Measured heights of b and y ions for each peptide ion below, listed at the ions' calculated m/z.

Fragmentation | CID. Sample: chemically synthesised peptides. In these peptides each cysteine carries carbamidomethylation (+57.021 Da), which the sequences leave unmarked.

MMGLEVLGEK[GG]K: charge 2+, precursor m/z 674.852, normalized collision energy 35
    263.088 / 9.0 (b2)
    320.110 / 20.0 (b3)
    389.251 / 25.0 (y2)
    433.194 / 6.0 (b4)
    458.759 / 2.0 (y7^2)
    515.301 / 2.0 (y8^2)
    518.293 / 11.0 (y3)
    543.811 / 29.0 (y9^2)
    562.236 / 12.0 (b5)
    575.315 / 100.0 (y4)
    601.799 / 1.0 (b10^2)
    609.332 / 19.0 (y10^2)
    661.305 / 15.0 (b6)
    688.399 / 60.0 (y5)
    774.389 / 23.0 (b7)
    787.467 / 48.0 (y6)
    831.410 / 4.0 (b8)
    916.510 / 50.0 (y7)
    960.453 / 7.0 (b9)
    1029.594 / 6.0 (y8)
    1086.615 / 36.0 (y9)
    1202.591 / 8.0 (b10)
    1217.656 / 3.0 (y10)

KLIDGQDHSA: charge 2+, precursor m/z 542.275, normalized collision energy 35
    177.087 / 4.0 (y2)
    242.186 / 9.0 (b2)
    314.146 / 8.0 (y3)
    355.270 / 11.0 (b3)
    421.686 / 2.0 (y8^2)
    429.173 / 6.0 (y4)
    454.235 / 57.0 (b8^2)
    470.297 / 54.0 (b4)
    478.228 / 5.0 (y9^2)
    497.751 / 100.0 (b9^2)
    527.319 / 8.0 (b5)
    614.253 / 60.0 (y6)
    655.377 / 4.0 (b6)
    729.280 / 38.0 (y7)
    770.404 / 21.0 (b7)
    842.364 / 52.0 (y8)
    907.463 / 15.0 (b8)
    955.448 / 49.0 (y9)

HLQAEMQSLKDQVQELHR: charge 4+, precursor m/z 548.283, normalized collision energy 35
    175.119 / 8.0 (y1)
    185.440 / 2.0 (y4^3)
    213.135 / 3.0 (y3^2)
    228.126 / 9.0 (y5^3)
    251.150 / 13.0 (b2)
    261.149 / 2.0 (y6^3)
    277.656 / 3.0 (y4^2)
    290.148 / 4.0 (b5^2)
    303.835 / 1.0 (y7^3)
    312.178 / 15.0 (y2)
    341.685 / 7.0 (y5^2)
    342.177 / 5.0 (y8^3)
    355.668 / 5.0 (b6^2)
    379.209 / 6.0 (b3)
    384.876 / 3.0 (y9^3)
    389.538 / 3.0 (b10^3)
    391.219 / 6.0 (y6^2)
    419.697 / 3.0 (b7^2)
    422.570 / 3.0 (y10^3)
    425.262 / 27.0 (y3)
    427.880 / 3.0 (b11^3)
    450.246 / 14.0 (b4)
    451.581 / 7.0 (y11^3)
    455.249 / 13.0 (y7^2)
    463.213 / 12.0 (b8^2)
    470.566 / 3.0 (b12^3)
    494.267 / 9.0 (y12^3)
    503.589 / 5.0 (b13^3)
    512.762 / 10.0 (y8^2)
    519.755 / 4.0 (b9^2)
    537.947 / 22.0 (y13^3)
    554.305 / 50.0 (y4)
    576.810 / 22.0 (y9^2)
    579.289 / 67.0 (b5)
    580.961 / 16.0 (y14^3)
    583.803 / 4.0 (b10^2)
    589.289 / 7.0 (b15^3)
    604.640 / 11.0 (y15^3)
    626.984 / 2.0 (b16^3)
    633.352 / 29.0 (y10^2)
    641.316 / 63.0 (b11^2)
    647.327 / 27.0 (y16^3)
    672.670 / 13.0 (b17^3)
    676.868 / 100.0 (y11^2)
    682.363 / 52.0 (y5)
    685.021 / 26.0 (y17^3)
    705.346 / 80.0 (b12^2)
    710.329 / 23.0 (b6)
    740.897 / 23.0 (y12^2)
    754.880 / 17.0 (b13^2)
    781.432 / 6.0 (y6)
    806.417 / 15.0 (y13^2)
    818.909 / 8.0 (b14^2)
    838.388 / 10.0 (b7)
    870.939 / 4.0 (y14^2)
    883.431 / 14.0 (b15^2)
    906.457 / 5.0 (y15^2)
    909.490 / 3.0 (y7)
    925.420 / 5.0 (b8)
    939.973 / 1.0 (b16^2)
    1024.517 / 2.0 (y8)
    1038.504 / 12.0 (b9)